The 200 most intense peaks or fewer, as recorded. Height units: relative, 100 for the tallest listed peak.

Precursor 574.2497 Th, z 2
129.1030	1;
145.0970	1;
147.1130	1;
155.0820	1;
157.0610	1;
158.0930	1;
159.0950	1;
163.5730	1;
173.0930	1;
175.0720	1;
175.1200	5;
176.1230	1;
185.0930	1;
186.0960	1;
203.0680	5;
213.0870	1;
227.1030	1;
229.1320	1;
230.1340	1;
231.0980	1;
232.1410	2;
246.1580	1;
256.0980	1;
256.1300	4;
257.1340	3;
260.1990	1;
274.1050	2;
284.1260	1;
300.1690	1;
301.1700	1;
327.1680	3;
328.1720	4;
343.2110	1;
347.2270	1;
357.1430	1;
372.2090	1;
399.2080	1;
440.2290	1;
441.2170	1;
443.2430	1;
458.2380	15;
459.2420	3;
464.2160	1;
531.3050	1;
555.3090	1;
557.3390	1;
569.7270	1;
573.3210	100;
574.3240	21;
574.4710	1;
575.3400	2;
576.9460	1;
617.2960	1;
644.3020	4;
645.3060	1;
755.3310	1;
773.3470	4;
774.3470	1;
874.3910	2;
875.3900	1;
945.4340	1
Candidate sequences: {"SDATEADPEGR": "confident, 99%"}
PTMs: none
Elemental formula: C44H70N14O22
Calculated monoisotopic mass: 1146.4789 Da
Intensity explained: 27%
From protein: Thylakoid lumenal 29 kDa protein, chloroplastic (TL29, P82281)
Residues: 233-243
Observed mass: 1146.485 Da
Interpreted peaks: 145.0970 int. AT-CO, 155.0820 int. AT-H2O, 158.0930 y1-NH3, 173.0930 int. AT, 175.0720 a2, 175.1200 y1, 176.1230 y1 M+1, 185.0930 int. DP-CO, 186.0960 int. DP-CO M+1, 203.0680 b2, 213.0870 int. DP, 227.1030 int. PE, 231.0980 int. TE, 232.1410 y2, 274.1050 b3, 284.1260 int. ADP, 357.1430 b4-H2O, 440.2290 y4-H2O, 458.2380 y4, 459.2420 y4 M+1, 464.2160 y9-H2O 2+, 644.3020 y6, 645.3060 y6 M+1, 755.3310 y7-H2O, 773.3470 y7, 774.3470 y7 M+1, 874.3910 y8, 875.3900 y8 M+1, 945.4340 y9

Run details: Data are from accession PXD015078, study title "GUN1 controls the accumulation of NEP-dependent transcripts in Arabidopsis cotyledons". Species: Arabidopsis thaliana. Sample details: strain: Col-0; genotype: wild type; material: seedlings (cotyledons); treatment: none (no lincomycin); time: 6 days after sowing; extract: soluble protein fraction. Proteolytic enzyme: trypsin. Mass spectrometer: Q Exactive.